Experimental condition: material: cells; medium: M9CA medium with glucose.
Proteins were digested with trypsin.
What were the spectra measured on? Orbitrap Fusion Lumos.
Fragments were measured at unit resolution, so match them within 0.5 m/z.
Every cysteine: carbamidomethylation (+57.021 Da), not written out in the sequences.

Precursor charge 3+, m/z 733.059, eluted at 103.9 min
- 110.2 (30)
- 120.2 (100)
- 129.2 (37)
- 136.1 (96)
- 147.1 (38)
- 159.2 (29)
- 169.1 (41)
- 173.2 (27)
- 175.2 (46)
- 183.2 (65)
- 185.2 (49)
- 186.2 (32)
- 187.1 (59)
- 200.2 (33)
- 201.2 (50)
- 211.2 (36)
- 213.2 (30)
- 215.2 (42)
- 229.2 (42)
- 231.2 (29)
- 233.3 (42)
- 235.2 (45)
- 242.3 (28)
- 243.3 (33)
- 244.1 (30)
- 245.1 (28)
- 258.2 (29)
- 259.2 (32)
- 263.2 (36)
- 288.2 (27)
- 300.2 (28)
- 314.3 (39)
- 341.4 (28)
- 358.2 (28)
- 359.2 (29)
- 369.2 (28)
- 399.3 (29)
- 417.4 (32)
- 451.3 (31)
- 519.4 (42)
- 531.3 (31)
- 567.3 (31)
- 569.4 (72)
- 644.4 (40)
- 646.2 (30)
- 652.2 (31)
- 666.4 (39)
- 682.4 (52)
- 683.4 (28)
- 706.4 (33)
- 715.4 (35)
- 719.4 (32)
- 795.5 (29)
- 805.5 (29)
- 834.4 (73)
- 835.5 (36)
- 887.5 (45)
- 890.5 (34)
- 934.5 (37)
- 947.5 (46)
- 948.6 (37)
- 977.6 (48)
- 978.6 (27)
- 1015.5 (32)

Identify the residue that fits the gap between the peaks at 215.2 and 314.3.
gap=99.1; residue=valine (V); residue mass=99.1

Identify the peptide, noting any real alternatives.
TLVINADENVLQGWLDLQR (prob. 90%); GELTPALLQTLIREM[Oxidation]KGSSH (prob. 5%)
More than one sequence is compatible with the scan.

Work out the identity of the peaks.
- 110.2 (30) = unknown
- 120.2 (100) = unknown
- 129.2 (37) = unknown
- 136.1 (96) = unknown
- 147.1 (38) = unknown
- 159.2 (29) = immonium W
- 169.1 (41) = unknown
- 173.2 (27) = unknown
- 175.2 (46) = y1+
- 183.2 (65) = unknown
- 185.2 (49) = unknown
- 186.2 (32) = unknown
- 187.1 (59) = a2+
- 200.2 (33) = unknown
- 201.2 (50) = unknown
- 211.2 (36) = unknown
- 213.2 (30) = unknown
- 215.2 (42) = b2+
- 229.2 (42) = unknown
- 231.2 (29) = unknown
- 233.3 (42) = unknown
- 235.2 (45) = unknown
- 242.3 (28) = unknown
- 243.3 (33) = unknown
- 244.1 (30) = unknown
- 245.1 (28) = unknown
- 258.2 (29) = unknown
- 259.2 (32) = unknown
- 263.2 (36) = unknown
- 288.2 (27) = unknown
- 300.2 (28) = unknown
- 314.3 (39) = b3+
- 341.4 (28) = unknown
- 358.2 (28) = unknown
- 359.2 (29) = unknown
- 369.2 (28) = unknown
- 399.3 (29) = y3-NH3+
- 417.4 (32) = unknown
- 451.3 (31) = unknown
- 519.4 (42) = unknown
- 531.3 (31) = y4+
- 567.3 (31) = unknown
- 569.4 (72) = unknown
- 644.4 (40) = y5+
- 646.2 (30) = unknown
- 652.2 (31) = unknown
- 666.4 (39) = unknown
- 682.4 (52) = unknown
- 683.4 (28) = unknown
- 706.4 (33) = unknown
- 715.4 (35) = unknown
- 719.4 (32) = unknown
- 795.5 (29) = unknown
- 805.5 (29) = unknown
- 834.4 (73) = unknown
- 835.5 (36) = unknown
- 887.5 (45) = y7+
- 890.5 (34) = unknown
- 934.5 (37) = unknown
- 947.5 (46) = unknown
- 948.6 (37) = unknown
- 977.6 (48) = unknown
- 978.6 (27) = unknown
- 1015.5 (32) = y8+

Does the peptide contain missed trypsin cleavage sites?
No, none.

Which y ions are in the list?
y1, y4, y5, y7 and y8.